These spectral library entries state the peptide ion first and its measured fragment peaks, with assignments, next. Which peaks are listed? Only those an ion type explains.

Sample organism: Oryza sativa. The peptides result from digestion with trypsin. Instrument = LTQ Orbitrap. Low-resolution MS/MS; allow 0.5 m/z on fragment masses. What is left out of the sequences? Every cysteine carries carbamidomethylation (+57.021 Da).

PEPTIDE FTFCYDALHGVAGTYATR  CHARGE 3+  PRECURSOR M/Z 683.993
```text
221.18 = 2 = a2+
249.13 = 4 = b2+
510.35 = 3 = y4+
516.95 = 2 = y10++
573.39 = 2 = y11++
601.31 = 26 = y16+++
611.39 = 3 = y5+
656.44 = 9 = b11++
666.32 = 15 = y13++
668.42 = 11 = y6+
669.54 = 5 = y6+ isotope
739.34 = 18 = y7+
740.50 = 5 = y7+ isotope
747.98 = 28 = y14++
828.16 = 24 = y15++
834.43 = 3 = b6+
892.64 = 14 = y16-H2O++
895.35 = 4 = y9+
901.62 = 100 = y16++
```
Confidence in the match: 0.99